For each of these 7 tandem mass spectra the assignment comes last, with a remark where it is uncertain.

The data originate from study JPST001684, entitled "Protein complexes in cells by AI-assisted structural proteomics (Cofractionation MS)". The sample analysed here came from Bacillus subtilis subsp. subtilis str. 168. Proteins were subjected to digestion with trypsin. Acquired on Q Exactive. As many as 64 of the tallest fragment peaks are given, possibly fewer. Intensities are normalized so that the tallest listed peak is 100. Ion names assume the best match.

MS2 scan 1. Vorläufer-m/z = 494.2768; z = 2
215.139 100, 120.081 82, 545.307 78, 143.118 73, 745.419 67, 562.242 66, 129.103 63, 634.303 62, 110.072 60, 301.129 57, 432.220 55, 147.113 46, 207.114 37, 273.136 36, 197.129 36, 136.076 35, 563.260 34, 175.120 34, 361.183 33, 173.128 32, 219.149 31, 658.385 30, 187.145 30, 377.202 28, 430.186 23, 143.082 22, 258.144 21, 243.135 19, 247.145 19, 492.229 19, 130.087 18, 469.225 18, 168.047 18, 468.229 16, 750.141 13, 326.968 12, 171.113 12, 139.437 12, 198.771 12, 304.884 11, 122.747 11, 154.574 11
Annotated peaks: 215.139 [a2]; 545.307 [y5]; 745.419 [y7]; 432.220 [y4]; 175.120 [y1]; 361.183 [y3]; 658.385 [y6]; 243.135 [b2]
Call: ELSILAGER
Probability correct: 0.99

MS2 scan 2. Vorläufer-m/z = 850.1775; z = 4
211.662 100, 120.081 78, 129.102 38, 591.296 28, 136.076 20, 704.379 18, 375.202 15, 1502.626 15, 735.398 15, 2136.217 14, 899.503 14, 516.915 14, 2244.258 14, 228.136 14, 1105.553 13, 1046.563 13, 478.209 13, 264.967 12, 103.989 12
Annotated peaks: 120.081 [imm F]; 591.296 [y4]; 136.076 [imm Y]; 704.379 [y5]; 375.202 [int. FIN]; 899.503 [b9]; 228.136 [int. IN]; 1046.563 [b10]; 478.209 [y3]
Call: RGLAATISEFINAAEYIMSQGNDQIILC[+71.0371]ER
Probability correct: 0.60
Close rivals: another sequence or form, probability 0.40

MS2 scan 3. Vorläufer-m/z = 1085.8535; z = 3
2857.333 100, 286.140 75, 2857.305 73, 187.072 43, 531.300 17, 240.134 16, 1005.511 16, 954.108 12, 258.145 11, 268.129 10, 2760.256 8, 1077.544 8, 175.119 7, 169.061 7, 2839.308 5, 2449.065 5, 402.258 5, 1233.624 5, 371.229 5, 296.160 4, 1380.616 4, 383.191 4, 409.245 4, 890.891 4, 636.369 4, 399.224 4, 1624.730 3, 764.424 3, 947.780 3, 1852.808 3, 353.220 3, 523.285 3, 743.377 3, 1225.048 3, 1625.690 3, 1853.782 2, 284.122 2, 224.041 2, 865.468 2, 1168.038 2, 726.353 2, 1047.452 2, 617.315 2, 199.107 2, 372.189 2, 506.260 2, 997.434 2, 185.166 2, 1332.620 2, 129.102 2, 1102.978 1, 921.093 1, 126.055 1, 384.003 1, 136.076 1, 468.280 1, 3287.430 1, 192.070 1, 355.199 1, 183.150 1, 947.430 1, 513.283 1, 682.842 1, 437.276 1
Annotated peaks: 2857.333 [y24]; 286.140 [b3]; 187.072 [b2]; 531.300 [y4]; 1005.511 [y8]; 258.145 [a3]; 268.129 [b3-H2O]; 2760.256 [y23]; 175.119 [y1]; 169.061 [b2-H2O]; 2839.308 [y24-H2O]; 402.258 [y3]; 1233.624 [y10]; 371.229 [a4]; 296.160 [int. PPT]; 409.245 [int. IPPT]; 890.891 [y14 2+]; 636.369 [int. PPTINI]; 399.224 [b4]; 523.285 [int. PPTIN]; 743.377 [y6]; 1225.048 [y20 2+]; 1168.038 [y19 2+]; 726.353 [y6-NH3]; 1047.452 [y17 2+]; 617.315 [y10 2+]; 199.107 [int. PT]; 372.189 [y6 2+]; 1102.978 [y18-NH3 2+]; 136.076 [imm Y]; 513.283 [y4-H2O]
Call: EGVIPPTINIQTPDEEC[+71.0371]DLDYVPDEARR
Probability correct: 0.90

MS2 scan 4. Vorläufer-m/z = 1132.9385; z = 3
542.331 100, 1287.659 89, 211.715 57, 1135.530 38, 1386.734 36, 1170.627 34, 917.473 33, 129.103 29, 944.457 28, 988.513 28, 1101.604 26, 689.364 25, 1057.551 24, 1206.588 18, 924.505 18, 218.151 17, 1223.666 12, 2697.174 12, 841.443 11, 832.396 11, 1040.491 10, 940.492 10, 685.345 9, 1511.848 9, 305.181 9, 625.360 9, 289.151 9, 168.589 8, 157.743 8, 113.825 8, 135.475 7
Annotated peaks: 542.331 [y5]; 1287.659 [y12]; 1386.734 [y13]; 1170.627 [b11]; 917.473 [y8]; 129.103 [y1-H2O]; 944.457 [b9]; 988.513 [y9]; 1101.604 [y10]; 689.364 [y6]; 1057.551 [b10]; 218.151 [y2]; 1223.666 [y12-CH4SO]; 940.492 [b20-H2O 2+]; 685.345 [y13-NH3 2+]
Call: TKNEADATILIGGGGLTGVELVGELADIM[Oxidation]PNLAK
Probability correct: 0.90

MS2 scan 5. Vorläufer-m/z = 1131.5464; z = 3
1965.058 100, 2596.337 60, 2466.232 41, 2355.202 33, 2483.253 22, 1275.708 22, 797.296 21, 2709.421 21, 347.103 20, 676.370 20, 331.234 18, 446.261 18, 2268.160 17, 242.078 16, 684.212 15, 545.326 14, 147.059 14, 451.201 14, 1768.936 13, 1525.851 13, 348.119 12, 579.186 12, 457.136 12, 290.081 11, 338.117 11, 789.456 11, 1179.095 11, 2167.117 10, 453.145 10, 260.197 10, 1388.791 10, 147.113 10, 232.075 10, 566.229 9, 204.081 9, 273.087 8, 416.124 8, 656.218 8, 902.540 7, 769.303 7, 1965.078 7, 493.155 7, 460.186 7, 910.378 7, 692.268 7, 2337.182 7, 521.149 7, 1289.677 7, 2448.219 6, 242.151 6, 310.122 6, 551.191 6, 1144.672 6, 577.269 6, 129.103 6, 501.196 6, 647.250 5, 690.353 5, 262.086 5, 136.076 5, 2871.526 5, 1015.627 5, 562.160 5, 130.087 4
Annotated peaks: 1965.058 [y17]; 2596.337 [y23]; 2466.232 [y22-NH3]; 2355.202 [y21]; 2483.253 [y22]; 1275.708 [y11]; 797.296 [b6]; 2709.421 [y24]; 347.103 [b3]; 676.370 [y6]; 331.234 [y3]; 446.261 [y4]; 2268.160 [y20]; 684.212 [b5]; 545.326 [y5]; 451.201 [int. C[+71.0371]YI]; 1768.936 [y15]; 1525.851 [y13]; 290.081 [int. C[+71.0371]D]; 338.117 [int. C[+71.0371]Y]; 789.456 [y7]; 2167.117 [y19]; 453.145 [int. DC[+71.0371]Y]; 260.197 [y2]; 1388.791 [y12]; 147.113 [y1]; 232.075 [b2]; 566.229 [int. DC[+71.0371]YI]; 204.081 [a2]; 656.218 [a5]; 902.540 [y8]; 769.303 [a6]; 493.155 [a4]; 910.378 [b7]; 2337.182 [y21-H2O]; 521.149 [b4]; 1289.677 [y23-H2O 2+]; 242.151 [int. IQ]; 310.122 [int. C[+71.0371]Y-CO]; 1144.672 [y10]; 129.103 [y1-H2O]; 690.353 [int. PVNEHI]; 262.086 [int. C[+71.0371]D-CO]; 136.076 [imm Y]; 1015.627 [y9]; 130.087 [y1-NH3]
Call: GC[+71.0371]DC[+71.0371]YIIQSTSDPVNEHIMELLIMVDALK
Probability correct: 0.90

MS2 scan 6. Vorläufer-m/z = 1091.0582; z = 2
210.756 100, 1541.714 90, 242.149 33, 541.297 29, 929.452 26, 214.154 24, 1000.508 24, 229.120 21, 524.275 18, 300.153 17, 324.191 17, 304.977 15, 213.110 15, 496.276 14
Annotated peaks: 242.149 [b2]; 541.297 [b5]; 929.452 [y8]; 214.154 [a2]; 1000.508 [y9]; 524.275 [b5-NH3]; 300.153 [int. VEA]; 324.191 [b3-NH3]
Call: QIVEAVGGAENIAAATHC[+71.0371]VTR
Probability correct: 0.60
Close rivals: another sequence or form, probability 0.40

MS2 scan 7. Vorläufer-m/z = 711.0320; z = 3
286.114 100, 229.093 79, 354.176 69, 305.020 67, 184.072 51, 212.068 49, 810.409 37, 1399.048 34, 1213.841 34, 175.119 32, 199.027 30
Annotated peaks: 286.114 [b3]; 229.093 [b2]; 212.068 [b2-NH3]; 810.409 [y14 2+]; 175.119 [y1]
Call: NNGLIALSLREDDELM[Oxidation]GVR
Probability correct: 0.60
Close rivals: another sequence or form, probability 0.40